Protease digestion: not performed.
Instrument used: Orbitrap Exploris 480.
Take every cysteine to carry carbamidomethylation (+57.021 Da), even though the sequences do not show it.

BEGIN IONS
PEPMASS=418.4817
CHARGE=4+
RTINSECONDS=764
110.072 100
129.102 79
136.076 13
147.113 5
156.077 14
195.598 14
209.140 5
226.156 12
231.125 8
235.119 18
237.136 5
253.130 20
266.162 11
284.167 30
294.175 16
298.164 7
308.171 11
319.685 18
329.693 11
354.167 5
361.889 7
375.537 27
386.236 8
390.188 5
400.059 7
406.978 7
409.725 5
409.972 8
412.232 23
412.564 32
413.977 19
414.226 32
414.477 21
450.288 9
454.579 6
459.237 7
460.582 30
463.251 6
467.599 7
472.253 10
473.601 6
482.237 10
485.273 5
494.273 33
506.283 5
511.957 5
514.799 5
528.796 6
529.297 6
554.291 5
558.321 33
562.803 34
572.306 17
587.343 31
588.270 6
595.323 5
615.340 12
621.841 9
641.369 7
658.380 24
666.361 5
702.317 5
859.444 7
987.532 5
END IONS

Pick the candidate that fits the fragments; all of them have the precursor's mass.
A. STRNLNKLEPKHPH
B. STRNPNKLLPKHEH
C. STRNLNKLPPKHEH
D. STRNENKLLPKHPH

D

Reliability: almost certain
Peak annotations: 110.072 (imm H), 414.226 (parent-NH3++++), 414.477 (parent-NH3++++ isotope), 253.130 (y_2+), 413.977 (parent-H2O++++), 235.119 (y_2-H2O+), 195.598 (y_3++), 156.077 (y_1+), 615.340 (y_5+), 308.171 (y_5++), 472.253 (b_8++), 361.889 (y_9+++), 641.369 (b_11++), 459.237 (b_4+), 463.251 (b_8-H2O++), 529.297 (b_9++ isotope), 528.796 (b_9++), 588.270 (b_5+), 473.601 (b_12+++), 485.273 (ENKL internal), 702.317 (b_6+), 390.188 (y_3+)